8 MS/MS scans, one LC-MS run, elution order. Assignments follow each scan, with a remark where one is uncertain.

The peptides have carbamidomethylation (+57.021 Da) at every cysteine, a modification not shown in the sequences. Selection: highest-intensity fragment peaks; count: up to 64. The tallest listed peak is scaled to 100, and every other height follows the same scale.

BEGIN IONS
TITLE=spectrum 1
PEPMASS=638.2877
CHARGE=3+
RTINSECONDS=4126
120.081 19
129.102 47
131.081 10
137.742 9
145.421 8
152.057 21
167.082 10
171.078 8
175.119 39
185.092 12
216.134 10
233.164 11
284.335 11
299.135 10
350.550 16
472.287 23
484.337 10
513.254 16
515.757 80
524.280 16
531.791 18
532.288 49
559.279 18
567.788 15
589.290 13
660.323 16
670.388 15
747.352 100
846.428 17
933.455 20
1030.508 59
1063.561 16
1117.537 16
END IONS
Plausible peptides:
- SAS[Phospho]QGALTSPSVSFSNHR: 0.45
- S[Phospho]ASQGALTSPSVSFSNHR: 0.40
- anything else: 0.15
The peaks do not settle the modification site.
Protein: Rho GTPase-activating protein 21 (ARHGAP21, Q5T5U3) | Taxon: Homo sapiens
Assignments (first sequence):
ion	m/z
y6	747.352
y9(2+)	515.757
y9	1030.508
y1	175.119
y8	933.455
immonium F	120.081
y10(2+)	559.279
y7	846.428
y4	513.254
y5	660.323
y10	1117.537
int. SP	185.092
a2	131.081
int. SP-18	167.082

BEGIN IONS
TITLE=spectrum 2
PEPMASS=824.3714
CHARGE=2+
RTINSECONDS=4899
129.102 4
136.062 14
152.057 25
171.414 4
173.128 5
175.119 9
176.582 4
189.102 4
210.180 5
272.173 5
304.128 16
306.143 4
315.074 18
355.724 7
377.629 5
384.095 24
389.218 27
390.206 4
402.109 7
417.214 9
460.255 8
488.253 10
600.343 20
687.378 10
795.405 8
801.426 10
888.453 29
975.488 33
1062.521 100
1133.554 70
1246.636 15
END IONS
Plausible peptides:
- S[Phospho]FSLASSSNSPISQR: 0.95
Precursor mass error: -1.1 ppm | Explained intensity: 75% | Bonds covered: 11 of 14 | Protein: Oxysterol-binding protein-related protein 11 (OSBPL11, Q9BXB4) | Taxon: Homo sapiens
Assignments:
ion	m/z
y10	1062.521
y11	1133.554
y9	975.488
y8	888.453
b3-18	384.095
y5	600.343
b2	315.074
b3-98	304.128
y12	1246.636
y6	687.378
y7	801.426
y9(2+)	488.253
y1	175.119
b4-98	417.214
b3	402.109
y3	390.206

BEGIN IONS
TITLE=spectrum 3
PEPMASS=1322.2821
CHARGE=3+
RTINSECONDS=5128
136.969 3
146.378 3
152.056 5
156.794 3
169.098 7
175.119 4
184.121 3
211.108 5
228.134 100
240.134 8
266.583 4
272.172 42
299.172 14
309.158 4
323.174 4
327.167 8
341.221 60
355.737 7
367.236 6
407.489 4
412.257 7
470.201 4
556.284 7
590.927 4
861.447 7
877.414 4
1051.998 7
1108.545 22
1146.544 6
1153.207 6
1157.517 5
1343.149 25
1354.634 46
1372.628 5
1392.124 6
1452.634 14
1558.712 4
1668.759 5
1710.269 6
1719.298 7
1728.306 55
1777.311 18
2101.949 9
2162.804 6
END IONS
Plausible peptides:
- LNLAPAATTSNEPSGNNPPTHLSLDPTNAENTASQS[Phospho]PR: 0.55
- LNLAPAATTSNEPSGNNPPTHLSLDPTNAENTAS[Phospho]QSPR: 0.05
- anything else: 0.40
The peaks do not settle the modification site.
Assignments (first sequence):
ion	m/z
b2	228.134
b3	341.221
y34-98(2+)	1728.306
y13-98	1354.634
y2	272.172
y34(2+)	1777.311
y13	1452.634
int. NLA	299.172
y19-17	2101.949
int. APA	240.134
int. AP	169.098
b4	412.257
y5-98	556.284
b2-17	211.108
int. NPP	309.158
y1	175.119
int. PSGNN	470.201

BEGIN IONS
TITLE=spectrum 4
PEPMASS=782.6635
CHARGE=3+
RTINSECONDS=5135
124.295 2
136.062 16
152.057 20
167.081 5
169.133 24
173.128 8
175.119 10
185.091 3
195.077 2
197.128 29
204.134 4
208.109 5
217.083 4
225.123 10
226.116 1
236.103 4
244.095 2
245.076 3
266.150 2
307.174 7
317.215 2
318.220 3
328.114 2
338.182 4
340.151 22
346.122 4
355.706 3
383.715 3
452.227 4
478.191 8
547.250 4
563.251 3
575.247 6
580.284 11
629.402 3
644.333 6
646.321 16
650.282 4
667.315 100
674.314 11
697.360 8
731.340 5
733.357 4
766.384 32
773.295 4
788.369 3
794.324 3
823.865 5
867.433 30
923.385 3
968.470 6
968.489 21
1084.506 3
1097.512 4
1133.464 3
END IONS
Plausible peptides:
- [Gln->pyro-Glu]-QIDSS[Phospho]PVGGETDETTVSQNYR: 0.70
- [Gln->pyro-Glu]-QIDSSPVGGET[Phospho]DETTVSQNYR: 0.15
- [Gln->pyro-Glu]-QIDS[Phospho]SPVGGETDETTVSQNYR: 0.15
The peaks do not settle the modification site.
Protein: Protein transport protein Sec16A (SEC16A, O15027) | Taxon: Homo sapiens
Assignments (first sequence):
ion	m/z
y5	667.315
y6	766.384
y7	867.433
a2	197.128
b3	340.151
y4	580.284
b2	225.123
y1	175.119
y8	968.470
y5-17	650.282
y9	1097.512
int. ETD	346.122
y3	452.227
y2	338.182
int. TD	217.083
int. DE	245.076
y4-17	563.251
int. ETD-18	328.114

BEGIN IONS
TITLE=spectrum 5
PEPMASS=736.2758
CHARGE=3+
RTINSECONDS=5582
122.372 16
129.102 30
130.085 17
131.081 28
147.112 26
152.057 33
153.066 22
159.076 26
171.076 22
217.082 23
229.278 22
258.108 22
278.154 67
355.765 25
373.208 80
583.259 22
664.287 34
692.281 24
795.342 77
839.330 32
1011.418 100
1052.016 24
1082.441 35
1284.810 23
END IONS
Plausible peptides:
- SATLS[Phospho]S[Phospho]TESTASEMQEEMK: 0.20
- SATLSS[Phospho]T[Phospho]ESTASEMQEEMK: 0.15
- SATLS[Phospho]ST[Phospho]ESTASEMQEEMK: 0.15
- SAT[Phospho]LS[Phospho]STESTASEMQEEMK: 0.10
- anything else: 0.40
The peaks do not settle the modification site.
Assignments (first sequence):
ion	m/z
y8	1011.418
b4	373.208
y6	795.342
y2	278.154
y9	1082.441
y5	664.287
b8-98	839.330
y1-18	129.102
a2	131.081
b2	159.076
y1	147.112
int. ES	217.082
int. QE	258.108
y1-17	130.085

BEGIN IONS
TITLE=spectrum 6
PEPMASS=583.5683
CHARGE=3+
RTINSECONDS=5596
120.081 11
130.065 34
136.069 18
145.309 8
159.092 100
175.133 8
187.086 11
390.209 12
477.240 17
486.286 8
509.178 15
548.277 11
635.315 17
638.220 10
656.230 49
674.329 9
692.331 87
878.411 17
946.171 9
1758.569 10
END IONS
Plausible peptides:
- SS[Phospho]DSWEVWGSASTNR: 0.30
- SSDS[Phospho]WEVWGSASTNR: 0.30
- S[Phospho]SDSWEVWGSASTNR: 0.30
The peaks do not settle the modification site.
Protein: ADP-ribosylation factor GTPase-activating protein 1 (ARFGAP1, Q8N6T3) | Taxon: Homo sapiens
Assignments (first sequence):
ion	m/z
immonium W	159.092
y7	692.331
y4	477.240
y8	878.411
y6	635.315
y3	390.209
y5	548.277

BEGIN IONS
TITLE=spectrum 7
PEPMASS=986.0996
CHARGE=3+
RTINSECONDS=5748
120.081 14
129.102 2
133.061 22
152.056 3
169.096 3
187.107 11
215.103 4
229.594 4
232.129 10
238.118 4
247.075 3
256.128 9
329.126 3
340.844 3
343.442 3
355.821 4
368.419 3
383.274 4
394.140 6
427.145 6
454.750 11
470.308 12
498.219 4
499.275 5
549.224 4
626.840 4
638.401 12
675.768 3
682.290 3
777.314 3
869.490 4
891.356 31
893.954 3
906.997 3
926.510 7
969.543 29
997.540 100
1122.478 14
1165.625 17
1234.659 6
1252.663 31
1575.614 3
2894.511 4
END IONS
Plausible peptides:
- RLLSPAGSSGAPASPACSS[Phospho]PPSSEFMDVN: 0.65
- RLLSPAGSSGAPASPACS[Phospho]SPPSSEFMDVN: 0.20
- anything else: 0.15
The peaks do not settle the modification site.
Protein: Ubiquitin carboxyl-terminal hydrolase 11 (USP11, P51784) | Taxon: Homo sapiens
Assignments (first sequence):
ion	m/z
b11	997.540
b14	1252.663
a11	969.543
y1	133.061
b13	1165.625
immonium F	120.081
y10	1122.478
b4	470.308
b6	638.401
b10-18(2+)	454.750
y2	232.129
int. SPA	256.128
b10	926.510
b14-18	1234.659
int. FMD	394.140
b11(2+)	499.275
y2-17	215.103
int. PPSSE	498.219
int. SPA-18	238.118
b14(2+)	626.840
b9	869.490
b3	383.274
int. PA	169.096
int. PAC	329.126
int. MD	247.075

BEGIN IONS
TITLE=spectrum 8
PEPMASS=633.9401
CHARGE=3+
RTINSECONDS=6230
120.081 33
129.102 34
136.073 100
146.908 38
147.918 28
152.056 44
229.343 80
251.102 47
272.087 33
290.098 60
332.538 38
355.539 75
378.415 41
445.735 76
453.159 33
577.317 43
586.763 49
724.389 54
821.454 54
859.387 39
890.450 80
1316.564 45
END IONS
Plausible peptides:
- SSDYQFPSS[Phospho]PFTDTLK: 0.85
- anything else: 0.15
Precursor mass error: +0.5 ppm | Explained intensity: 49% | Bonds covered: 6 of 15 | Protein: Protein TASOR (TASOR, Q9UK61) | Taxon: Homo sapiens
Assignments:
ion	m/z
y8-98	890.450
y8-98(2+)	445.735
b3	290.098
y6	724.389
y7	821.454
y10(2+)	586.763
y5	577.317
y1-18	129.102
immonium F	120.081
b4	453.159
b3-18	272.087

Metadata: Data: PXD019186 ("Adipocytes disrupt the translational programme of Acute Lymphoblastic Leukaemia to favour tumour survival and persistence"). The origin of the sample is Homo sapiens. Sample conditions: strain: Nalm-6; material: leukaemia cells isolated from co-culture; health: acute lymphoblastic leukaemia; medium: RPMI 1640 with 10% FBS; extract: phosphopeptides (TiO2 enrichment). Proteins were proteolysed with trypsin. The instrument was Q Exactive.